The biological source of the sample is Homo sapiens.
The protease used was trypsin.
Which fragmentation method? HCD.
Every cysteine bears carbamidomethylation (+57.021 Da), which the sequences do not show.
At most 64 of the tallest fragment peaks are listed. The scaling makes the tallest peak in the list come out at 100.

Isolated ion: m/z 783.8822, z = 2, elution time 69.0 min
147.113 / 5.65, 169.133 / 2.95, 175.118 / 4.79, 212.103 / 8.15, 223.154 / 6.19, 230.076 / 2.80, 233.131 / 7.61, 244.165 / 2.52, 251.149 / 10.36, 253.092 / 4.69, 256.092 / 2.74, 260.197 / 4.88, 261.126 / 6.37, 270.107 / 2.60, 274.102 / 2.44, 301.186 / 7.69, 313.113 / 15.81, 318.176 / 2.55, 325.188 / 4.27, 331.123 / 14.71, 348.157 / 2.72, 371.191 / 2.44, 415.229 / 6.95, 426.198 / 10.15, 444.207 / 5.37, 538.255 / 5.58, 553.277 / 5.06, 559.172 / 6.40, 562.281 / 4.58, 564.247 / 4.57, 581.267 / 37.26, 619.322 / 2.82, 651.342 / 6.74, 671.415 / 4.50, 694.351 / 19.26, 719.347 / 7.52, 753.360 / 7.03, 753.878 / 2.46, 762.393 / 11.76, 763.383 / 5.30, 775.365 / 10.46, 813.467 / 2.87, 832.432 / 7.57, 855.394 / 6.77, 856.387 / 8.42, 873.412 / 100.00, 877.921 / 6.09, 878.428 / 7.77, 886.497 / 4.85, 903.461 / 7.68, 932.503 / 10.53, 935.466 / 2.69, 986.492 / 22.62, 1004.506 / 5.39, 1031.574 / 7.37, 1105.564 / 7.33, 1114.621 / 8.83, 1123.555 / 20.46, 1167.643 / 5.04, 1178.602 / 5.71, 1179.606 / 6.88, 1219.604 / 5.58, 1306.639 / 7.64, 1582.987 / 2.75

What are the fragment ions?
147.113 is y1; 244.165 is y2; 301.186 is y3; 415.229 is y4; 873.412 is y8; 986.492 is y9; 1123.555 is y10; 562.281 is y10^2; 230.076 is b2; 331.123 is b3; 444.207 is b4; 581.267 is b5; 694.351 is b6; 855.394 is y8-H2O; 856.387 is y8-NH3; 553.277 is y10-H2O^2; 1219.604 is y11-NH3; 313.113 is b3-H2O; 426.198 is b4-H2O; 775.365 is prec-NH3^2; 223.154 is int(IH-CO); 251.149 is int(IH)

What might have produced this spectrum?
[+43.0058]-GETIHIPTMENGPK, 99%

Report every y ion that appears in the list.
y1, y2, y3, y4, y8, y9 and y10.

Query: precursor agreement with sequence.
Using the theoretical m/z of 783.8827, one obtains an error of -0.6 ppm.